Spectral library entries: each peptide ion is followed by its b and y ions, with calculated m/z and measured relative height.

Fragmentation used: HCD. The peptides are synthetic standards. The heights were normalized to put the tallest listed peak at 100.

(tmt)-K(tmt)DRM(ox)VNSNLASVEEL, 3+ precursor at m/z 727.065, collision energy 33
[132.102, 39] y1
[261.145, 9] y2
[294.218, 2] b1++
[351.731, 5] b2++
[390.187, 6] y3
[489.255, 2] y4
[587.428, 3] b1
[609.855, 4] b6++
[653.371, 3] b7++
[710.393, 53] b8++
[766.935, 46] b9++
[802.453, 68] b10++
[845.969, 100] b11++
[858.556, 2] b3
[895.503, 24] b12++
[960.025, 35] b13++
[1024.546, 9] b14++

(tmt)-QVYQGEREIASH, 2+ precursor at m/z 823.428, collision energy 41
[156.077, 83] y1
[243.109, 32] y2
[314.146, 15] y3
[358.229, 100] b1
[457.297, 52] b2
[545.796, 14] b7++
[610.317, 15] b8++
[620.361, 33] b3
[666.859, 12] b9++
[712.374, 10] y6
[748.419, 31] b4
[805.441, 16] b5
[898.438, 15] y8
[934.483, 22] b6
[1026.496, 14] y9
[1189.560, 29] y10
[1288.628, 28] y11

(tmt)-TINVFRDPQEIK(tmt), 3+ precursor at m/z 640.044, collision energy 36
[331.218, 24] b1
[376.276, 47] y1
[422.260, 12] y5++
[444.302, 12] b2
[480.795, 12] b6++
[489.360, 35] y2
[538.309, 100] b7++
[558.345, 29] b3
[618.402, 29] y3
[631.359, 6] y8++
[657.413, 35] b4
[715.385, 18] b10++
[737.914, 12] y10++
[746.461, 12] y4
[771.927, 6] b11++
[794.456, 12] y11++
[804.482, 12] b5
[843.514, 88] y5
[958.541, 12] y6
[1075.610, 12] b7

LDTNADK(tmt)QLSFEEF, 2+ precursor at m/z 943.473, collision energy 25
[166.086, 33] y1
[295.129, 33] y2
[424.171, 33] y3
[558.298, 17] b8++
[571.240, 33] y4
[614.840, 33] b9++
[658.356, 33] b10++
[731.891, 33] b11++
[796.412, 67] b12++
[860.933, 83] b13++
[987.531, 33] b7
[1115.589, 67] b8
[1228.673, 100] b9
[1256.672, 17] y8
[1315.706, 67] b10
[1371.699, 17] y9
[1462.774, 17] b11